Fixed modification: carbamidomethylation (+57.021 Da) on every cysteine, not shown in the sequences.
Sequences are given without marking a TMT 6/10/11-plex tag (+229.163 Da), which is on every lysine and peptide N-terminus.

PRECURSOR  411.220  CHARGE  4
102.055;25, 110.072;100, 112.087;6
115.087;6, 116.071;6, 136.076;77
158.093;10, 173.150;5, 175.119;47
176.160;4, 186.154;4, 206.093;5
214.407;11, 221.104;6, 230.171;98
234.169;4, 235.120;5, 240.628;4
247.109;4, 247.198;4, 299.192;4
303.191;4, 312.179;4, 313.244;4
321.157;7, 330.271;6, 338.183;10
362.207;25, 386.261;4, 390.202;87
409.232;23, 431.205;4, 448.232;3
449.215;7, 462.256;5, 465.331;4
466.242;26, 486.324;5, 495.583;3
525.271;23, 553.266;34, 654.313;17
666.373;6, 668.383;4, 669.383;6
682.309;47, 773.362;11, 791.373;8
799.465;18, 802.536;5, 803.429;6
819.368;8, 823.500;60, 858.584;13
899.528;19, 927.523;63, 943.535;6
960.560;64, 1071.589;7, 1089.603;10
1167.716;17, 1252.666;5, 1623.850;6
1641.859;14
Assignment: CYEHKQYR - confident
Modifications: only the fixed ones; Matched intensity: 73%; Backbone bonds with an ion: 7 of 7; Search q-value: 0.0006; Source protein: N-alpha-acetyltransferase 15, NatA auxiliary subunit (NAA15, Q9BXJ9); Position in protein: 20-27; Taxon: Homo sapiens; Measured neutral mass: 1640.851 Da
Identified fragments: 110.072 immonium H; 230.171 cleaved tag; 390.202 b1; 136.076 immonium Y; 960.560 y5; 823.500 y4; 682.309 b3; 175.119 y1; 553.266 b2; 466.242 y3; 102.055 immonium E; 362.207 a1; 525.271 a2; 654.313 a3; 1641.859 prec; 1089.603 y6; 158.093 y1-17; 338.183 y2; 819.368 b4; 791.373 a4; 1071.589 y6-18; 321.157 y2-17; 449.215 y3-17; 943.535 y5-17; 112.087 immonium R-17; 486.324 internal KQ; 1252.666 y7; 448.232 y3-18

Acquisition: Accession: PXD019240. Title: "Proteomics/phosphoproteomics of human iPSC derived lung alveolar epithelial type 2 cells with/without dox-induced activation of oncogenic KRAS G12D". The sample material stems from Homo sapiens. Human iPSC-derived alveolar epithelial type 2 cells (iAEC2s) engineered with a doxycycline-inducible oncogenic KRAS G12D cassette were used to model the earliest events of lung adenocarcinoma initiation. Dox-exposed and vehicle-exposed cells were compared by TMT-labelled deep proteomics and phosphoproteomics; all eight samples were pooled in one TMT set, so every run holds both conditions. The sample: strain: iPSC line with NKX2-1 GFP and SFTPC tdTomato reporters; material: iPSC-derived alveolar epithelial type 2 cells; genotype: doxycycline-inducible KRAS G12D in AAVS1; extract: whole proteome; tmt mix: doxycycline vs vehicle. Protein digestion was performed with trypsin. MS used: Q Exactive HF-X. These are deconvoluted peaks, so an ion of higher charge, the precursor included, can appear at its 1+ m/z.